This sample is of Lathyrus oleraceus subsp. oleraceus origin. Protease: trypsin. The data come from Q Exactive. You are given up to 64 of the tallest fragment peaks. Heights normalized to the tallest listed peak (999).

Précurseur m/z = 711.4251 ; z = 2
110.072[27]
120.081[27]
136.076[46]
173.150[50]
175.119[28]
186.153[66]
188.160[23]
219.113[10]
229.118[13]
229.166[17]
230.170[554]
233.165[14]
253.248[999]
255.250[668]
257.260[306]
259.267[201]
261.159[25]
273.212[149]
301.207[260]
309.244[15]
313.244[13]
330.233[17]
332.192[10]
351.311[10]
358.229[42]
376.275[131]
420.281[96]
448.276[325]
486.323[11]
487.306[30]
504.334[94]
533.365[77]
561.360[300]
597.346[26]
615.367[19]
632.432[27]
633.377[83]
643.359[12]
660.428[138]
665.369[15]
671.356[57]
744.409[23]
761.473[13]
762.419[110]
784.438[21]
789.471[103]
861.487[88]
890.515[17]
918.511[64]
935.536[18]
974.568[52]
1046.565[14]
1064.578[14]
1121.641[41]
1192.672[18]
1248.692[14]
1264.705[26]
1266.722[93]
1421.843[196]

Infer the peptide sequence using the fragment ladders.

Precursor record: m/z 711.4251 | charge 2+ | neutral mass 1420.836 Da.

y ions in order from the C-terminus, measured from water plus a proton (19.018):
y1 376.275: +357.257 = K(+229.16)
y2 504.334: +128.059 = Q
y3 633.377: +129.043 = E
y4 762.419: +129.042 = E
y5 861.487: +99.068 = V
y6 974.568: +113.081 = L/I
y7 1121.641: +147.073 = F
Difference between MH+ and the last y ion: 300.20 = A with the terminal +229.16

The b ions, taken from the N-terminus, build up from a proton (1.007):
b1 301.207: +300.200 = A with the terminal +229.16
b2 448.276: +147.069 = F
b3 561.360: +113.084 = L/I
b4 660.428: +99.068 = V
b5 789.471: +129.043 = E
b6 918.511: +129.040 = E
b7 1046.565: +128.054 = Q
From the last b ion up to MH+ less water: 357.27 = K(+229.16)

Sequence matched: (tmt)-AFLVEEQK(tmt) (theoretical mass 1420.833 Da). The steps do not tell L from I, so the letters chosen there are not shown by the ladders.

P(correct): 0.99
Peak annotations:
mz,ion
230.170,tag ion
448.276,b2
561.360,b3
301.207,b1
1421.843,prec
273.212,a1
660.428,b4
376.275,y1
762.419,y4
789.471,b5
420.281,a2
504.334,y2
861.487,y5
633.377,y3
533.365,a3
918.511,b6
974.568,y6
1121.641,y7
487.306,y2-NH3
120.081,immonium F
632.432,a4
744.409,y4-H2O
615.367,y3-H2O
890.515,a6
1046.565,b7
761.473,a5
486.323,y2-H2O